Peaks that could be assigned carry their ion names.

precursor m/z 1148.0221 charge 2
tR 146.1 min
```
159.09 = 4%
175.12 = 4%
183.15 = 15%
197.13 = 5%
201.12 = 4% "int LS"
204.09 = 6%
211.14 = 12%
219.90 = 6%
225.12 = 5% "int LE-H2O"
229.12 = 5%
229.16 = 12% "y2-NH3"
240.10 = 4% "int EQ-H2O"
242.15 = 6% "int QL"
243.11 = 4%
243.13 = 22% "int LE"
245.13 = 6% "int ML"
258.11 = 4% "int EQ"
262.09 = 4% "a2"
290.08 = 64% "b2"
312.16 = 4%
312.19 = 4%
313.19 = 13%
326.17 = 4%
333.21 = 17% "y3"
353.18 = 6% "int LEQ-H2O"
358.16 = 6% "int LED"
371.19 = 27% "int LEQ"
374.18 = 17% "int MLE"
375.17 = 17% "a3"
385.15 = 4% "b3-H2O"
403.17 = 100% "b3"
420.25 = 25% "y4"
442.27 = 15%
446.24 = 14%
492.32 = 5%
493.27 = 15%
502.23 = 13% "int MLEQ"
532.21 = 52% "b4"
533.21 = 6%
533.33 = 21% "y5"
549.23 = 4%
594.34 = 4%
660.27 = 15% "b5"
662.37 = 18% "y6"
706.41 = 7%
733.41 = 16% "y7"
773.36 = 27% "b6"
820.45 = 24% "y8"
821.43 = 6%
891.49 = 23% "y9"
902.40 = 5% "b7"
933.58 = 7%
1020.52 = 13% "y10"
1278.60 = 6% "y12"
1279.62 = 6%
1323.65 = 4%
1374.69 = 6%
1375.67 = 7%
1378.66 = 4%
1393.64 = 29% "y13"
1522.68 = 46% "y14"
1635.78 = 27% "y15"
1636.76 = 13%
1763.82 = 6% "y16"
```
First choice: [+43.0058]-DMLEQLEDEEEASAELSSVK
Confidence: 0.90
Alternative assignments: -
Modified residues: carbamylation on the N-terminus; Monoisotopic mass: 2294.0108 Da; Error: +8.2 ppm; Intensity explained: 77%; Bond coverage: 15 of 19; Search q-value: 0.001; Protein match: Myosin motor domain-containing protein (NEMVEDRAFT_v1g60683, A7RUF8); Precursor neutral mass: 2294.030 Da; Stretches of unproven order: D1-M2, S18-K20

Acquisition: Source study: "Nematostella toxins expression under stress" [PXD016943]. Organism of origin: Nematostella vectensis. Sample details: material: whole polyps (3 females pooled); strain: North Carolina population; treatment: control (20 °C, normal conditions). The digesting enzyme was trypsin. The measurements used Q Exactive as the mass spectrometer and HCD for fragmentation.